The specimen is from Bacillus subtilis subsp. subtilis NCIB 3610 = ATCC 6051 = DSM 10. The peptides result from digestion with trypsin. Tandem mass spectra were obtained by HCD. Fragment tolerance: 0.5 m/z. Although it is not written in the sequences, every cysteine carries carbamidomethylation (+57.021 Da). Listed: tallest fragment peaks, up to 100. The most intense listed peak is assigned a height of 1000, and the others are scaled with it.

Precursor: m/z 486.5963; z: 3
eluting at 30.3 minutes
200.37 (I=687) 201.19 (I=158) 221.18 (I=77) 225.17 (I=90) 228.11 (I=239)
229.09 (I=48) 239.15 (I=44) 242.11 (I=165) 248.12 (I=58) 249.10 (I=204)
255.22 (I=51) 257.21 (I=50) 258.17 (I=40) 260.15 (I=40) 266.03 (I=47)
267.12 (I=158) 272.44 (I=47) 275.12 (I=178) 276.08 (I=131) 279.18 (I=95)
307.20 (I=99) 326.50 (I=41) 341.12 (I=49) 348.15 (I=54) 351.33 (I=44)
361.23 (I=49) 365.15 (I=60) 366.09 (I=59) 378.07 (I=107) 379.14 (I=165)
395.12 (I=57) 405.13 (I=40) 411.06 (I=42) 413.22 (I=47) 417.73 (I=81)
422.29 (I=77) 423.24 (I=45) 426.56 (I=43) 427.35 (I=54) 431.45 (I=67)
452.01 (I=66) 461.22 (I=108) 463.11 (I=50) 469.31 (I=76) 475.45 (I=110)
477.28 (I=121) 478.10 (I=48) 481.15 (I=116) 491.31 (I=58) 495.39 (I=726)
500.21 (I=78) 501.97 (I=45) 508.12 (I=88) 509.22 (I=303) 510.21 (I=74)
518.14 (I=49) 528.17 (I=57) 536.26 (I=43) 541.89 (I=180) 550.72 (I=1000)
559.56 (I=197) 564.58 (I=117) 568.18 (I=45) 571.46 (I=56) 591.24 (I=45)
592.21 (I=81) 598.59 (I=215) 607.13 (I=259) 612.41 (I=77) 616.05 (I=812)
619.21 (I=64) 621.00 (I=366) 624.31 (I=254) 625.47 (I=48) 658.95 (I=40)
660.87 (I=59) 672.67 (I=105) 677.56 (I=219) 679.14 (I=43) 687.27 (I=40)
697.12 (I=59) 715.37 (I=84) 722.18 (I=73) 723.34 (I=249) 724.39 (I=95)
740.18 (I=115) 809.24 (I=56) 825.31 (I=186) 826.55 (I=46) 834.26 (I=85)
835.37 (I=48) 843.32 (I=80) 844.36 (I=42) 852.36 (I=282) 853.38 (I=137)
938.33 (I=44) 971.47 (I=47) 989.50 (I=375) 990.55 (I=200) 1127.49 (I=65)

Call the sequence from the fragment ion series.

The uncharged mass of the precursor at m/z 486.5963 (3+) is 1456.767 Da.

Beginning at water plus a proton (19.018), read the y ions from the C-terminus:
y2 275.12: +256.10 = possibly K/Q + K/Q
y3 422.29: +147.17 = F
y4 509.22: +86.93 = S
y5 624.31: +115.09 = D
y6 723.34: +99.03 = V
y7 852.36: +129.02 = E
y8 989.50: +137.14 = H
Going from the last y ion to the whole peptide (MH+): 468.27 = an unresolved gap

b series, read from the N-terminus, starting from a proton (1.007):
b2 228.11: +227.10 = maybe A + R, or K/Q + V, or L/I + N; order not shown
b3 341.12: +113.01 = L/I
b4 469.31: +128.19 = K/Q

These singly charged ions give only part of the sequence: <gap 227.10>L(K/Q)HEVDSF<gap 256.10>. L = Leu or Ile.

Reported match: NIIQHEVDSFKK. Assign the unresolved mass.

The gap of 227.10 is NI, calculated 227.127.
The gap of 256.10 is KK, calculated 256.190.
Peptide mass: 1456.767 Da (calculated).

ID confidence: secure
Explained peaks: 228.11 is b2, 275.12 is y2, 341.12 is b3, 417.73 is b7(2+) or y7-H2O(2+), 422.29 is y3, 469.31 is b4, 475.45 is b8(2+), 495.39 is y8(2+), 509.22 is y4, 510.21 is y4 13C, 550.72 is y9-H2O(2+) or y9-NH3(2+), 559.56 is y9(2+), 592.21 is b10(2+), 616.05 is y10(2+), 624.31 is y5, 625.47 is y5 13C, 672.67 is y11(2+), 723.34 is y6, 724.39 is y6 13C, 852.36 is y7, 853.38 is y7 13C, 971.47 is y8-H2O, 989.50 is y8, 990.55 is y8 13C